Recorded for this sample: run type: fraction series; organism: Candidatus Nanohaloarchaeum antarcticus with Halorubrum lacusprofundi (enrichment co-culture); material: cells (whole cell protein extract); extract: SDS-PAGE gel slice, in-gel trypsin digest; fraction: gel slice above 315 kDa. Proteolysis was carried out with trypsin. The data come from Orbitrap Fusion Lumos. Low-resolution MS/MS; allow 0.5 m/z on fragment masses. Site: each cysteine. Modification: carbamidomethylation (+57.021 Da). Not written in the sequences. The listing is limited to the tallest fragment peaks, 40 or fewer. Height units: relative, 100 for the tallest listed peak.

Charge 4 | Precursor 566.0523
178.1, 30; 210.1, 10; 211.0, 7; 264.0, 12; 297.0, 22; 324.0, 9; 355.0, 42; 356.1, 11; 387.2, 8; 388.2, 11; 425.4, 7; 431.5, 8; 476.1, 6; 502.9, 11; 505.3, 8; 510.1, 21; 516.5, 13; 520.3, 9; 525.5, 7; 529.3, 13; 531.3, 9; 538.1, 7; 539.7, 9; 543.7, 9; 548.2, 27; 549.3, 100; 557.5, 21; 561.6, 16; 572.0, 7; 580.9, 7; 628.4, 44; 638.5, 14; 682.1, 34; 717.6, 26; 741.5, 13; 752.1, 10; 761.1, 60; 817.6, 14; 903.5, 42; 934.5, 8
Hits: {"SKLEAVLSASDEKPSSSVVEAK": "90%"}
Chemical formula: C96H165N25O37; Calculated mass: 2260.1798 Da; Precursor mass error: +0.1 ppm; Bonds covered: 9 of 21; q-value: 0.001; Stretches of unproven order: S1-A5, P14-K22
Peak identities: 903.5 (y9), 516.5 (y10++), 580.9 (y11++), 638.5 (y12++), 682.1 (y13++), 717.6 (y14++), 761.1 (y15++), 817.6 (y16++), 529.3 (b5), 628.4 (b6), 741.5 (b7), 572.0 (y11-H2O++), 752.1 (y15-H2O++), 561.6 (precursor-H2O++++)